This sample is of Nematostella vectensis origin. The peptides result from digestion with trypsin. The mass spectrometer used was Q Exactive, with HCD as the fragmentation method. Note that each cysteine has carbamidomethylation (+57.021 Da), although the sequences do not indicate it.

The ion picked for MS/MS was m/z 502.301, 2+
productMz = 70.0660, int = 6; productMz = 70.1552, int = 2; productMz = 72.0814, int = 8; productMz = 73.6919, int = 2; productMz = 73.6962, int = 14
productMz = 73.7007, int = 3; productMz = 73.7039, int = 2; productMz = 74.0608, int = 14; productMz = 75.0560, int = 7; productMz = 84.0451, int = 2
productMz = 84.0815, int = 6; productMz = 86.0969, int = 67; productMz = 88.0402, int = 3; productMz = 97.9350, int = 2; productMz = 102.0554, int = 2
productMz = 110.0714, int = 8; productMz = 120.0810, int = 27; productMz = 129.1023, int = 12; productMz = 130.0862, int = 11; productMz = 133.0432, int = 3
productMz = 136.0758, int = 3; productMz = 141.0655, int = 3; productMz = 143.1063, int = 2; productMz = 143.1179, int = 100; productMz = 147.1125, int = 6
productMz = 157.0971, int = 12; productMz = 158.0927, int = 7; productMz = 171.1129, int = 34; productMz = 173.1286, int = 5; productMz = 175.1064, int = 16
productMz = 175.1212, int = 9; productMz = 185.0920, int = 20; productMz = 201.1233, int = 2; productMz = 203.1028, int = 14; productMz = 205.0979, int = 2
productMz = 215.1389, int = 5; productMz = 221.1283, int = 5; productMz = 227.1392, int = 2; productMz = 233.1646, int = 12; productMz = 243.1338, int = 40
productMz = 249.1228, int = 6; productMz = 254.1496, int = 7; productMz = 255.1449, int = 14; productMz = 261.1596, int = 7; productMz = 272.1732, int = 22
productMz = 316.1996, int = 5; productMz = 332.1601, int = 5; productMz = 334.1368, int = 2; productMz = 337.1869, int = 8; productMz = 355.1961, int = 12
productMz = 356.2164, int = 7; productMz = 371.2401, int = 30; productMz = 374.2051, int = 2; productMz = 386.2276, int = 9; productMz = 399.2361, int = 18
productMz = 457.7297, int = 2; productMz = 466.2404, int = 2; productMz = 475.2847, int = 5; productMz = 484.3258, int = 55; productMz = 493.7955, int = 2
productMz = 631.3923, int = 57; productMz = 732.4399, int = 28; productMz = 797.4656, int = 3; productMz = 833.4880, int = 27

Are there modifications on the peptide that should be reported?
Negative.

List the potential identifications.
  GITTFIVPR: very strong, 99%

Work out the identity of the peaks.
175.1212 y1, 272.1732 y2, 371.2401 y3, 484.3258 y4, 631.3923 y5, 316.1996 y5(2+), 833.4880 y7, 171.1129 b2, 158.0927 y1-17, 255.1449 y2-17, 254.1496 b3-18, 355.1961 b4-18, 143.1179 a2, 175.1064 internal-TT-28, 185.0920 internal-TT-18, 203.1028 internal-TT, 215.1389 internal-IT, 221.1283 internal-TF-28, 233.1646 internal-FI-28, 249.1228 internal-TF, 261.1596 internal-FI, 70.0660 imm P, 72.0814 imm V, 74.0608 imm T, 86.0969 imm L/I, 120.0810 imm F

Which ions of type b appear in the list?
b2.

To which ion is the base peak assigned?
For m/z 143.1179, the assignment is a2: the first 2 residues (GI), charge 1+, minus CO.